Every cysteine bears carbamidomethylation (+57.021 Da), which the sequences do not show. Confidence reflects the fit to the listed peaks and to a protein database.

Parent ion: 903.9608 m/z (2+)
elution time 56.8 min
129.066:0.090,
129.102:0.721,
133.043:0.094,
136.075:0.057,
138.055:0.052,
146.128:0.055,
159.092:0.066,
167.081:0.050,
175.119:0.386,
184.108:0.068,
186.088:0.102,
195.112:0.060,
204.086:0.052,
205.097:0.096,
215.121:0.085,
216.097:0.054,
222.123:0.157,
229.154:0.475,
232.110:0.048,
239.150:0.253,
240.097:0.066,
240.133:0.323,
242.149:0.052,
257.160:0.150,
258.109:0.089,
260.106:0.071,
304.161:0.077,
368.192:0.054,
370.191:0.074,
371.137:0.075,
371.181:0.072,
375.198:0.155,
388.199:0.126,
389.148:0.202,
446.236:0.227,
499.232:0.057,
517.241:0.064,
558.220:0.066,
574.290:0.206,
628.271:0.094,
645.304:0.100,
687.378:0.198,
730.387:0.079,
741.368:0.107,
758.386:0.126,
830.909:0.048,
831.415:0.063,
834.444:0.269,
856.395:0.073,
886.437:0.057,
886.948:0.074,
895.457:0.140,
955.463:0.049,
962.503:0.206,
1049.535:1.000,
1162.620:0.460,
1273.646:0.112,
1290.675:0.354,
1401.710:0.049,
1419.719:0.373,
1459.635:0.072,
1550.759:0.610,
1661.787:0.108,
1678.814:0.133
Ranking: {"KQMEQISQFLQAAER": "99%"}
Modified residues: none
Calculated monoisotopic mass: 1805.9094 Da
Intensity explained: 72%
Backbone bonds with an ion: 14 of 14
Organism: Homo sapiens
Measured neutral mass: 1805.907 Da
Order not shown by the fragments: none
Peaks accounted for:
175.119,y1
216.097,internal SQ
232.110,internal QM-CO
239.150,b2-H2O
240.097,internal EQ-H2O
240.133,b2-NH3
242.149,internal QI
257.160,b2
258.109,internal EQ
260.106,internal QM
304.161,y2
370.191,b3-H2O
371.137,internal QME-H2O
375.198,y3
388.199,b3
389.148,internal QME
446.236,y4
499.232,b4-H2O
517.241,b4
574.290,y5
628.271,b5-NH3
645.304,b5
687.378,y6
730.387,a6
758.386,b6
830.909,y14-H2O²⁺
831.415,y14-H2O²⁺ 13C
834.444,y7
895.457,p-NH3²⁺
955.463,b8-H2O
962.503,y8
1049.535,y9
1162.620,y10
1273.646,y11-NH3
1290.675,y11
1401.710,y12-H2O
1419.719,y12
1550.759,y13
1661.787,y14-NH3
1678.814,y14

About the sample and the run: The sample is from Homo sapiens. Sample conditions: clinical group: rheumatoid arthritis; material: CD14+ monocytes; treatment: tocilizumab; time: 4 months; method: LC-MS/MS Q Exactive. Fragmentation: HCD.